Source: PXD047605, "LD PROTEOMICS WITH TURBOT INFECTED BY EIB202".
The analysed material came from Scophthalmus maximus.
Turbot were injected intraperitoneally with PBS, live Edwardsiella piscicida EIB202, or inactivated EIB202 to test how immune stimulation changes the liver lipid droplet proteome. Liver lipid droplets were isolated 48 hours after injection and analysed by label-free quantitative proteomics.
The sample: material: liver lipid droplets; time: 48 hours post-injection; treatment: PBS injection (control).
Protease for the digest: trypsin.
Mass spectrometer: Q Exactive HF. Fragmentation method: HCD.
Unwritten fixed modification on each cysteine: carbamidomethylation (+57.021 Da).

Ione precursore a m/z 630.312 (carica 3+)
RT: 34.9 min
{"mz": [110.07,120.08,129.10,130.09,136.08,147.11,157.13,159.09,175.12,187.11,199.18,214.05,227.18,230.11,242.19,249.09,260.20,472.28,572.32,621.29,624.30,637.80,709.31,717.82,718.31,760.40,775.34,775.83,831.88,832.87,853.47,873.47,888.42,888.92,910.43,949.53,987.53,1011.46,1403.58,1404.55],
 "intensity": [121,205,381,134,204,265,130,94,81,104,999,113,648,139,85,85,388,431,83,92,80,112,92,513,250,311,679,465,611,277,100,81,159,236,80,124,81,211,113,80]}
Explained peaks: 147.11 = y1 +K, 260.20 = y2 +L, 472.28 = y4 +PD, 760.40 = y6 +CK, 873.47 = y7 +I, 987.53 = y8 +N, 637.80 = y11++ +GDD, 717.82 = y12++ +C, 775.34 = y13++ +D, 831.88 = y14++ +L, 888.42 = y15++ +L, 227.18 = b2 +IL, 129.10 = y1-H2O, 130.09 = y1-NH3, 242.19 = y2-H2O, 709.31 = y12-NH3++, 199.18 = a2, 624.30 = p-H2O+++, 888.92 = y15++ isotope
Peptide: ILLDCGDDNICKPDLK (prob. 99%)
Modified residues: only the fixed ones
Cleavages seen: 11 of 15
Precursor neutral mass: 1887.914 Da
Termini: one end was not made by the enzyme
Residues whose order the peaks leave open: G6-D8, C11-K12, P13-D14